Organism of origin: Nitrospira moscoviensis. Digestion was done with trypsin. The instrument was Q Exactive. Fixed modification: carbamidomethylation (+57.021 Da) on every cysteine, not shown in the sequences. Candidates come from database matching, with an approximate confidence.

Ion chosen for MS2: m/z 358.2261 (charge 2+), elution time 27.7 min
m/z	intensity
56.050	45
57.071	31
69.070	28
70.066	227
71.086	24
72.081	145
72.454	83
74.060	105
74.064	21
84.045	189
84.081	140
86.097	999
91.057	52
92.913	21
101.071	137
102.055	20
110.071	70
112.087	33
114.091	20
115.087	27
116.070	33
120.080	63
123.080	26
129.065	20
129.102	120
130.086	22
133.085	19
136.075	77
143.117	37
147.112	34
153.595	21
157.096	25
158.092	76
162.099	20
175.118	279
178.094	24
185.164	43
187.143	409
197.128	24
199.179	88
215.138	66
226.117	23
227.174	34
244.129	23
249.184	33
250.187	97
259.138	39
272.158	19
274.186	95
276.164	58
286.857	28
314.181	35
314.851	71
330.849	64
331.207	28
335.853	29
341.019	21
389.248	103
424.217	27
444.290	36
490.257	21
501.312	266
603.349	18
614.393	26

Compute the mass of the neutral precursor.
The m/z less the proton mass (1.00728), all multiplied by 2, is 714.438 Da.

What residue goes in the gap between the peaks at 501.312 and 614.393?
Here the gap is 113.081, a match for leucine or isoleucine (L/I) with its residue mass of 113.084.

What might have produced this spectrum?
* TLGLGVR, 99%

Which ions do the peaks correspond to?
72.08	immonium V
74.06	a1
86.10	immonium L/I
112.09	immonium R-NH3
129.10	int(GV-CO)
157.10	int(GV)
158.09	y1-NH3
175.12	y1
187.14	a2
197.13	b2-H2O
215.14	b2
272.16	b3
274.19	y2
314.18	y3-NH3
331.21	y3
444.29	y4
501.31	y5
614.39	y6

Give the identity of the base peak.
m/z 86.097 is identified as immonium L/I, representing the immonium ion of leucine or isoleucine.

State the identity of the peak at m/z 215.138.
At m/z 215.138 the ion is b2, which denotes the first 2 residues (TL), charge 1+.

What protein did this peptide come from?
ABC transporter, permease component, putative Fe3+ transport system (NITMOv2_0914, A0A0K2G8R3), residues 435 to 441.